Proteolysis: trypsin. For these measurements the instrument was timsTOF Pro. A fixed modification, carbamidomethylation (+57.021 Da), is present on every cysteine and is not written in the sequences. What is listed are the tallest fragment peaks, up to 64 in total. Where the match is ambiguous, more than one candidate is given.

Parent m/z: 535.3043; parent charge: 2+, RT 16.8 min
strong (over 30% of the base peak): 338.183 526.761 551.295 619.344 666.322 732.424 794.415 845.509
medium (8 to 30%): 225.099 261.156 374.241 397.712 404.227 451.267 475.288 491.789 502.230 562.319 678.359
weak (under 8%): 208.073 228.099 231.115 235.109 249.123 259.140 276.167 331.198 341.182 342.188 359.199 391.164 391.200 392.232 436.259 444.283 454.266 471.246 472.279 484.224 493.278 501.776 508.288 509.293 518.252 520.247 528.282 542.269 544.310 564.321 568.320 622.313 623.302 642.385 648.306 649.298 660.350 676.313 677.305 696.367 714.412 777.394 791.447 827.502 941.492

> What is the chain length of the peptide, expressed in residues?
A total of 11 residues.

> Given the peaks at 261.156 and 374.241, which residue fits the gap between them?
The difference is 113.085, which corresponds to leucine or isoleucine (L/I), residue mass 113.084.

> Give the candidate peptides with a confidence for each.
1. SHILGSTLGGK 99%

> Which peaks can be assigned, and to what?
b2 225.099, y3 261.156, b3 338.183, y4 374.241, b4 451.267, y5 475.288, y10 2+ 491.789, b5 508.288, y6-H2O 544.310, y6 562.319, y7 619.344, b7-H2O 678.359, b7 696.367, y8-H2O 714.412, y8 732.424, b8-H2O 791.447, y9-H2O 827.502, y9 845.509

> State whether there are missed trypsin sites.
None were missed.

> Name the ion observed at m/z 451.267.
Identity of m/z 451.267: b4 - the first 4 residues (SHIL), charge 1+.

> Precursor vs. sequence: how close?
By calculation the m/z is 535.3037, which means an error of +1.2 ppm.

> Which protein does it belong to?
Protein transport protein Sec31A (XAT740_LOCUS51358, A0A816D1M8, Adineta ricciae), residues 175 to 185; it is shared, with other genes numbering 7.